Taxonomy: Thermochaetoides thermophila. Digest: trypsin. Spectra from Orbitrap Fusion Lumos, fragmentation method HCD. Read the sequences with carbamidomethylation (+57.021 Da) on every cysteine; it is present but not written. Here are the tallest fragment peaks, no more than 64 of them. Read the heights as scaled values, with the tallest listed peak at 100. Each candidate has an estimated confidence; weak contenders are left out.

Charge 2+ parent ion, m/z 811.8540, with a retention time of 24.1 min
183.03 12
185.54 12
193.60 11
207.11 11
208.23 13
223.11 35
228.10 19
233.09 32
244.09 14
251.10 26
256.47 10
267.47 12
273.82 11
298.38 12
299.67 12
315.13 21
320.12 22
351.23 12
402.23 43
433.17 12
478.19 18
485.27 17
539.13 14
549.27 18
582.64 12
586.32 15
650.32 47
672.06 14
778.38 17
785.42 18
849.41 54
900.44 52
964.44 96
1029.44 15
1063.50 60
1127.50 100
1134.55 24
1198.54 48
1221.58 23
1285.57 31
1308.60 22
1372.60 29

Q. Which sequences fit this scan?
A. YSSSAYDAQTM(ox)GPTK
Match confidence: 0.99

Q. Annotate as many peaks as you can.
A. y4 = 402.23, y5 = 549.27, y6 = 650.32, y7 = 778.38, y8 = 849.41, y9 = 964.44, y10 = 1127.50, y11 = 1198.54, y12 = 1285.57, y13 = 1372.60, b2 = 251.10, y5-CH4SO = 485.27, y6-CH4SO = 586.32, y8-CH4SO = 785.42, y9-CH4SO = 900.44, y10-CH4SO = 1063.50, y11-CH4SO = 1134.55, y12-CH4SO = 1221.58, y13-CH4SO = 1308.60, b2-H2O = 233.09, b3-H2O = 320.12, b5-H2O = 478.19, a2 = 223.11, int(DAQ) = 315.13

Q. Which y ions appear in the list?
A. y4, y5, y6, y7, y8, y9, y10, y11, y12 and y13.